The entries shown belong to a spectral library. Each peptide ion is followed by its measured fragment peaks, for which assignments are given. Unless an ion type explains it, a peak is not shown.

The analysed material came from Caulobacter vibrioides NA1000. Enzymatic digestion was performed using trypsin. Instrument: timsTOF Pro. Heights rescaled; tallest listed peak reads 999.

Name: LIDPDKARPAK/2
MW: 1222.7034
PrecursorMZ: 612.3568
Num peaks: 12
227.18 17 b2
490.28 12 y9-H2O 2+
490.76 15 y9-NH3 2+
542.34 35 y5
555.81 47 y10 2+
603.85 12 parent-NH3 2+
670.43 31 y6
767.46 16 y7-H2O
785.47 29 y7
882.52 246 y8
997.54 252 y9
1223.71 999 parent
Posterior probability: 99%